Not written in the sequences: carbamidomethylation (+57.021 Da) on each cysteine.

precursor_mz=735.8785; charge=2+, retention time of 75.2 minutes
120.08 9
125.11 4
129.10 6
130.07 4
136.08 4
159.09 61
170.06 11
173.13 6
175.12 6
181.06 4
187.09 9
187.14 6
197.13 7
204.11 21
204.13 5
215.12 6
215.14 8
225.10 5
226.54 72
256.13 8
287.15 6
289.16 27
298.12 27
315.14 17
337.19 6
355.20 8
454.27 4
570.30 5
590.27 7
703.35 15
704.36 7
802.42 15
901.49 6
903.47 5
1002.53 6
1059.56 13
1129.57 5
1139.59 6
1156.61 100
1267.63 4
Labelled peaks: 159.09 imm. W; 175.12 y1; 256.13 int(PGT); 287.15 a2; 289.16 y2; 298.12 b2-NH3; 315.14 b2; 355.20 int(PGTV); 454.27 int(PGTVV); 570.30 y10-NH3++; 590.27 y4; 703.35 y5; 802.42 y6; 901.49 y7; 1002.53 y8; 1059.56 y9; 1139.59 y10-NH3; 1156.61 y10; 1267.63 y11-NH3
Sequence: WQPGTVVLWDNR
Probability correct: 99%
Could also be: none
Modifications: none
Elemental formula: C68H99N19O18
Monoisotopic mass: 1469.7415 Da
Cleavages seen: 9 of 11
Precursor neutral mass: 1469.742 Da

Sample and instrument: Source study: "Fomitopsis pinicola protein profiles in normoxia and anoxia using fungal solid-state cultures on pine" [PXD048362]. Biological source: Fomitopsis pinicola. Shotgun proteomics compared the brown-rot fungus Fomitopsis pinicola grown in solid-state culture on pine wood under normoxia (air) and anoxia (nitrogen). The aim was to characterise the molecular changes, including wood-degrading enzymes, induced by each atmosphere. Proteins were cut into peptides with trypsin. The spectra were recorded on Orbitrap Exploris 480.